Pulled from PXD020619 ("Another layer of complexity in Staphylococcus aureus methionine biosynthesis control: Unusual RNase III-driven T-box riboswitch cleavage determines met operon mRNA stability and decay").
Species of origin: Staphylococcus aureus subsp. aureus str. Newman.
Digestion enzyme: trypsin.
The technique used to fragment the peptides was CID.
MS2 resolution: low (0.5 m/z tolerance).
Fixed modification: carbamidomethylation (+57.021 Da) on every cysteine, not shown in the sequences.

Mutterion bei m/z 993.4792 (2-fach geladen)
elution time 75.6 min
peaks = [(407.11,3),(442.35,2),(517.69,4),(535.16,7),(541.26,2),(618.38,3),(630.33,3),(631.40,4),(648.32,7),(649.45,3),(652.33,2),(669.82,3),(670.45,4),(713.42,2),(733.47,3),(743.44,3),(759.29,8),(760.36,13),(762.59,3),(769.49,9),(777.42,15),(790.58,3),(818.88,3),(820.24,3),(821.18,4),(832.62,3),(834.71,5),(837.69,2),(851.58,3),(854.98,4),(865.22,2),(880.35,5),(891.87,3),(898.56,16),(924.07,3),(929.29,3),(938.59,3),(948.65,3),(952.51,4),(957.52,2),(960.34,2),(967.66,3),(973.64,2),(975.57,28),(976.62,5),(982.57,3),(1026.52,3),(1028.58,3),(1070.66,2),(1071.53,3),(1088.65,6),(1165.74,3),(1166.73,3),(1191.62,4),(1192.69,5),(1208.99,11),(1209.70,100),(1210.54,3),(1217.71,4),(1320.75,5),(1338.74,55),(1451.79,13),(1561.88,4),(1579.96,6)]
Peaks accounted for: 541.26 y5, 670.45 y6, 769.49 y7, 898.56 y8, 1209.70 y11, 1338.74 y12, 1451.79 y13, 1579.96 y14, 790.58 y14²⁺, 854.98 y15²⁺, 407.11 b3, 535.16 b4, 648.32 b5, 777.42 b6, 975.57 b8, 1088.65 b9, 1217.71 b10, 652.33 y6-H2O, 1191.62 y11-H2O, 1192.69 y11-NH3, 1320.75 y12-H2O, 1561.88 y14-H2O, 630.33 b5-H2O, 631.40 b5-NH3, 759.29 b6-H2O, 760.36 b6-NH3, 957.52 b8-H2O, 1070.66 b9-H2O, 1071.53 b9-NH3, 649.45 b5 M+1, 976.62 b8 M+1, 1210.54 y11 M+1
Proposed peptides: {"NYEQIEPTIEVENGNTK[Label:13C(6)15N(2)]": "99%"}
Modified residues: a heavy SILAC label on K17
Precursor error: -1.5 ppm
Cleavages seen: 10 of 16
Protein: Uncharacterized protein (NWMN_0905, A0A0H3KC02)
Residues: 34-50
Species: Staphylococcus aureus
Observed mass: 1984.944 Da